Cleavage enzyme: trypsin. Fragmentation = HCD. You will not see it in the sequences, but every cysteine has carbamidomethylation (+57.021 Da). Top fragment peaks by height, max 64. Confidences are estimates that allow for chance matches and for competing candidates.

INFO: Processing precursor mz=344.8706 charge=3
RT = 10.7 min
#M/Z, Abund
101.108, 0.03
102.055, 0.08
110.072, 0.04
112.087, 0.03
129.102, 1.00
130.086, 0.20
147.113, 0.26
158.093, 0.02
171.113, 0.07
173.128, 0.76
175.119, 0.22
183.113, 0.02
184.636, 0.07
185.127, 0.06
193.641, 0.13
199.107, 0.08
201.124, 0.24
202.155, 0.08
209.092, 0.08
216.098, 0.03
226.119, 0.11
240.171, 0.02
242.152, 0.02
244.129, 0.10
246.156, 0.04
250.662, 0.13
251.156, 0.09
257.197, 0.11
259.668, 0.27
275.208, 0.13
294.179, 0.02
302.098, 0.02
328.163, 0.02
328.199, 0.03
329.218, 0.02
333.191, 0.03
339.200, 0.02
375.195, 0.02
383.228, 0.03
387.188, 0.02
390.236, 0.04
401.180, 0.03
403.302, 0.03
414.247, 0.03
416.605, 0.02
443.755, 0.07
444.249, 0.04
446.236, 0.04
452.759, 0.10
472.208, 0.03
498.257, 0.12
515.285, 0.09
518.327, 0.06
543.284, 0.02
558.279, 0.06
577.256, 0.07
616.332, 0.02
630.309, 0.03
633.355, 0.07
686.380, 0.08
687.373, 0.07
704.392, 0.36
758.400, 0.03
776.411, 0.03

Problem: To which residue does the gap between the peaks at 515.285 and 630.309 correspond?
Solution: The step is 115.024; aspartate (D) has residue mass 115.027 and matches it.

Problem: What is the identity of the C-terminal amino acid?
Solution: It is lysine (K).

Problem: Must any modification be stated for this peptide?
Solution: Nope.

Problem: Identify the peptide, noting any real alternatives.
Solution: KSLADDKKK
Match probability: 0.90
Lower-ranked matches: none in contention

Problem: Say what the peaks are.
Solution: 129.10 [y1-H2O]; 173.13 [int SL-CO]; 704.39 [y6]; 259.67 [y4^2]; 147.11 [y1]; 201.12 [int SL]; 130.09 [y1-NH3]; 250.66 [y4-H2O^2]; 275.21 [y2]; 193.64 [y3-NH3^2]; 498.26 [b5-NH3]; 257.20 [y2-H2O]; 244.13 [int DK]; 452.76 [y8^2]; 251.16 [y4-NH3^2]; 515.29 [b5]; 202.16 [y3^2]; 199.11 [b2-NH3]; 686.38 [y6-H2O]; 633.36 [y5]; 443.76 [b8^2]; 687.37 [y6-NH3]; 185.13 [int LA]; 518.33 [y4]; 444.25 [y8-NH3^2]; 758.40 [b7]; 101.11 [a1]; 630.31 [b6]; 403.30 [y3]; 383.23 [b4-NH3]; 329.22 [b3]; 616.33 [y5-NH3]; 339.20 [p-NH3^3]; 183.11 [int SL-H2O]; 302.10 [int ADD]; 387.19 [int SLAD]

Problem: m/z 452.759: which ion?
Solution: Ion y8^2 is the peak at m/z 452.759: the last 8 residues (SLADDKKK), charge 2+.